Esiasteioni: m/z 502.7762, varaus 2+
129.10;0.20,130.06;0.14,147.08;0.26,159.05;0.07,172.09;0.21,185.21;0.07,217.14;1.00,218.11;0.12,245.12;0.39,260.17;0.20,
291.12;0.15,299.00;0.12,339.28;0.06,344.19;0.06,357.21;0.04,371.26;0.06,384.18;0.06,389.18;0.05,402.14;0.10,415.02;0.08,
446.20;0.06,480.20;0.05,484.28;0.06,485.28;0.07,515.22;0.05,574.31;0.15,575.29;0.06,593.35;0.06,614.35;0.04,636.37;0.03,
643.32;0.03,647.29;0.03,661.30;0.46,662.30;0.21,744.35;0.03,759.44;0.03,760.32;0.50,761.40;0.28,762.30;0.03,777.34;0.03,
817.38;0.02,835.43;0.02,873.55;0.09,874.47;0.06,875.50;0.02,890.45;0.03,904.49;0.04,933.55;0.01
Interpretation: MLVSGAGEIK [firm, 99%]
Modified residues: none | Formula: C43H77N11O14S | Calculated mass: 1003.5372 Da | Mass error: +0.6 ppm | Explained intensity: 69% | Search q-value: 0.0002 | Protein's organism: Xenopus laevis
Fragment annotation: 129.10 -> y1-18 | 147.08 -> y1 | 217.14 -> a2 | 245.12 -> b2 | 260.17 -> y2 | 344.19 -> b3 | 371.26 -> y3-18 | 389.18 -> y3 | 446.20 -> y4 | 574.31 -> y6 | 575.29 -> y6+i | 643.32 -> y7-18 | 661.30 -> y7 | 662.30 -> y7+i | 760.32 -> y8 | 761.40 -> y8+i | 873.55 -> y9 | 874.47 -> y9+i

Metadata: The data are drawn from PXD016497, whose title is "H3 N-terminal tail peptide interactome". The sample originates from Xenopus laevis. Sample conditions: material: egg extract; extract: biotinylated H3.3 N-terminal tail peptide pull-down, streptavidin beads. The proteins were cleaved with trypsin. The fragmentation method was HCD, and the measurements were made on Orbitrap Fusion. Expect fragment mass errors of up to 0.5 m/z.